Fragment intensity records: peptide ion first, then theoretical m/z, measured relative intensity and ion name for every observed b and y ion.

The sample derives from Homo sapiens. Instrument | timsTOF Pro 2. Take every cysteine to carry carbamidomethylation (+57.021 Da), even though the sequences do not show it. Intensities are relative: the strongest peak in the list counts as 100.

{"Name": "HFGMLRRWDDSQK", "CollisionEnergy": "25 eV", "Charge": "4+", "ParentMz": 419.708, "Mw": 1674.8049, "ms2": {"342.156": [17, "b3"], "362.203": [37, "y3"], "473.197": [31, "b4"], "600.298": [100, "b9^2"], "657.812": [44, "b10^2"], "667.835": [32, "y10^2"], "701.328": [28, "b11^2"], "742.382": [14, "b6"]}}

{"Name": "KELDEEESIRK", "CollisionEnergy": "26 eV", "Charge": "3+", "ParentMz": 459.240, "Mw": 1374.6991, "ms2": {"371.229": [29, "b3"], "416.298": [45, "y3"], "486.256": [53, "b4"], "503.246": [69, "y8^2"], "503.330": [57, "y4"], "615.298": [83, "b5"], "615.304": [76, "b10^2"], "624.309": [73, "y10^2"], "632.373": [100, "y5"], "744.341": [25, "b6"], "761.415": [60, "y6"], "873.384": [49, "b7"], "1005.485": [66, "y8"]}}

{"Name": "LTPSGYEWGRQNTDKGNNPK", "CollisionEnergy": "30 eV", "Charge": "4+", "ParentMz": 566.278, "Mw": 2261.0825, "ms2": {"244.166": [47, "y2"], "529.273": [60, "y5"], "636.326": [48, "y11^2"], "638.309": [61, "b11^2"], "657.368": [54, "y6"], "664.837": [88, "y12^2"], "757.877": [39, "y13^2"], "772.395": [14, "y7"], "822.398": [100, "y14^2"], "903.930": [36, "y15^2"], "932.440": [66, "y16^2"], "975.956": [64, "y17^2"], "1328.667": [39, "y12"]}}

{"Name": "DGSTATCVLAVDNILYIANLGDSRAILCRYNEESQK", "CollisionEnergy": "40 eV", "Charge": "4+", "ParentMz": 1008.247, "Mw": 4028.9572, "ms2": {"361.135": [75, "b4"], "432.173": [57, "b5"], "693.251": [35, "b7"], "792.319": [59, "b8"], "905.403": [35, "b9"], "976.440": [45, "b10"], "1112.542": [31, "y19^2"], "1169.084": [100, "y20^2"], "1352.684": [31, "b26^2"]}}

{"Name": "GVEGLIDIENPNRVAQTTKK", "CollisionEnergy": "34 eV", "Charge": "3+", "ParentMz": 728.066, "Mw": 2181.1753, "ms2": {"275.208": [14, "y2"], "286.140": [20, "b3"], "343.161": [14, "b4"], "456.245": [19, "b5"], "569.329": [8, "b6"], "571.836": [24, "y10^2"], "605.362": [11, "y5"], "628.857": [50, "y11^2"], "676.399": [23, "y6"], "684.356": [9, "b7"], "693.378": [25, "y12^2"], "749.920": [23, "y13^2"], "797.440": [10, "b8"], "807.434": [13, "y14^2"], "863.976": [100, "y15^2"], "920.518": [27, "y16^2"], "949.029": [32, "y17^2"], "1013.550": [34, "y18^2"], "1385.750": [12, "y12"], "1498.834": [4, "y13"]}}

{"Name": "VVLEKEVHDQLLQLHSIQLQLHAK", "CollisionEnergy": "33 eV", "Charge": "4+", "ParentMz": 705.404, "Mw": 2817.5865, "ms2": {"468.293": [66, "y4"], "525.285": [48, "b9^2"], "589.314": [53, "b10^2"], "596.352": [20, "y5"], "645.856": [83, "b11^2"], "698.408": [63, "b6"], "708.410": [97, "y12^2"], "709.436": [53, "y6"], "766.428": [32, "b13^2"], "797.477": [57, "b7"], "821.494": [60, "y14^2"], "822.970": [61, "b14^2"], "837.494": [36, "y7"], "891.499": [72, "b15^2"], "934.536": [100, "b8"], "943.036": [68, "y16^2"], "950.578": [25, "y8"], "1011.566": [53, "y17^2"], "1037.610": [66, "y9"], "1055.586": [55, "b18^2"], "1061.100": [51, "y18^2"]}}

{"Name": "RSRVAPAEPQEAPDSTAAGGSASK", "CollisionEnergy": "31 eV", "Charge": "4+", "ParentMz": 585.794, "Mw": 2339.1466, "ms2": {"234.145": [39, "y2"], "324.669": [37, "y8^2"], "400.242": [20, "b3"], "434.243": [42, "b8^2"], "449.235": [23, "y5"], "482.770": [38, "b9^2"], "506.257": [52, "y6"], "524.749": [36, "y12^2"], "546.799": [65, "b10^2"], "560.267": [33, "y13^2"], "577.294": [65, "y7"], "611.320": [56, "b11^2"], "646.839": [100, "b12^2"], "648.331": [39, "y8"], "738.437": [25, "b7"], "749.379": [22, "y9"], "752.879": [19, "b14^2"], "796.395": [20, "b15^2"], "836.411": [14, "y10"], "846.919": [2, "b16^2"], "867.480": [3, "b8"], "882.437": [25, "b17^2"], "951.438": [14, "y11"], "1048.491": [18, "y12"], "1292.671": [15, "b12"]}}